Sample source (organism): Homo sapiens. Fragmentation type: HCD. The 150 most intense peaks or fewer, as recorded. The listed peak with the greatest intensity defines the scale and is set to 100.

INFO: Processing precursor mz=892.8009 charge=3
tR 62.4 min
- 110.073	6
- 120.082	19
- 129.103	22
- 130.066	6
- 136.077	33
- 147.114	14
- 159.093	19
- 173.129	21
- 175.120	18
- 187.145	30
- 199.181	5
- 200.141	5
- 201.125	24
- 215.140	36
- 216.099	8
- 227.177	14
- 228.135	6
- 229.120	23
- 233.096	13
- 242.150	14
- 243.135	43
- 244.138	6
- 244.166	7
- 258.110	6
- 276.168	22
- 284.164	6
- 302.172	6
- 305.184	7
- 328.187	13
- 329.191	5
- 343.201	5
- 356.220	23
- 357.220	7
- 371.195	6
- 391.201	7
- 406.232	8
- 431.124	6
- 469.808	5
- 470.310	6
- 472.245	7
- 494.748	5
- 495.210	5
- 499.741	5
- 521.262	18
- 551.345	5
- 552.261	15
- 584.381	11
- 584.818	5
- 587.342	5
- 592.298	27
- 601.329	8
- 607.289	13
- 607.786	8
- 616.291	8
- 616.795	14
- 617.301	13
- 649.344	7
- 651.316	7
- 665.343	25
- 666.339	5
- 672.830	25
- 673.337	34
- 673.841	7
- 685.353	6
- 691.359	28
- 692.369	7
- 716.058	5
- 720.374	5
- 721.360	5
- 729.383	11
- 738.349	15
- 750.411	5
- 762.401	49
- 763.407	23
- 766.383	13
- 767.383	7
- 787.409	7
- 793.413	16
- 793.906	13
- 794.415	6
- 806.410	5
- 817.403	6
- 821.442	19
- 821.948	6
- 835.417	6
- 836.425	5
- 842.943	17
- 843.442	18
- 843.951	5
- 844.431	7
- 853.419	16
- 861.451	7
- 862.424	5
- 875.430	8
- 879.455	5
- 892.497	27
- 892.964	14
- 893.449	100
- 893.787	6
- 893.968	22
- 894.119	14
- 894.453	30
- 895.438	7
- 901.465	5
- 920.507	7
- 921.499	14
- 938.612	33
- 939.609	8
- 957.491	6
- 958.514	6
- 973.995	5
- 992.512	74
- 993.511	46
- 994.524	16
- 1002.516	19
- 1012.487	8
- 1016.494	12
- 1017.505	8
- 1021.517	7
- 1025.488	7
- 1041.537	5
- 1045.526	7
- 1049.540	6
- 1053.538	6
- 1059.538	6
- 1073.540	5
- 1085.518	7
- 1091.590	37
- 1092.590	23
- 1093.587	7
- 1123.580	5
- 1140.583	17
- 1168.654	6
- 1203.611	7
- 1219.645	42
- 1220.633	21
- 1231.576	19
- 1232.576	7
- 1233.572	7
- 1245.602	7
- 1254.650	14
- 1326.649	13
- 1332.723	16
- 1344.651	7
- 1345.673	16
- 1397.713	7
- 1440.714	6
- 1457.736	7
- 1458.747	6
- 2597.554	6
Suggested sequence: ATHQNLTSYSQLLQVVMAVADTSAK, very strong, 99%
PTMs: none
Chemical formula: C115H190N32O39S
Precursor mass error: +8.2 ppm
From protein: HAUS augmin-like complex subunit 7 (HAUS7, Q99871)
Position in protein: 300-324
Neutral mass: 2675.381 Da
Peak identities: 992.512: y10, 762.401: y8, 993.511: y10 13C, 1219.645: y12, 1091.590: y11, 215.140: int(LT), 673.337: b12++ 13C, 136.077: Y immonium, 187.145: int(LT-CO), 691.359: y7, 592.298: y6, 665.343: b6, 672.830: b12++, 201.125: y2-NH3, 763.407: y8 13C, 1092.590: y11 13C, 129.103: y1-H2O, 1231.576: b11, 843.442: b15++ 13C, 521.262: y5, 842.943: b15++, 853.419: b8, 1332.723: y13, 793.413: b14++, 552.261: b5, 242.150: int(QL), 147.114: y1, 227.177: int(LL), 607.289: b11-H2O++, 766.383: b7, 1326.649: b12-H2O, 1016.494: b9, 729.383: b13++, 601.329: y12-H2O++, 616.291: b11++, 406.232: y4, 875.430: y9-H2O, 1017.505: b9 13C, 216.099: int(SQ), 607.786: b11-H2O++ 13C, 767.383: b7 13C, 1085.518: b10-H2O, 1457.736: b13, 1232.576: b11 13C, 305.184: y3, 1233.572: b11 13C2, 673.841: b12++ 13C2, 1093.587: y11 13C2, 1344.651: b12, 1458.747: b13 13C, 835.417: b8-H2O, 228.135: int(NL), 284.164: int(LTS-H2O), 1440.714: b13-NH3, 302.172: int(LTS), 110.073: H immonium, 836.425: b8-H2O 13C, 843.951: b15++ 13C2, 200.141: y2-H2O, 720.374: b13-H2O++, 499.741: b9-H2O++, 199.181: int(LL-CO)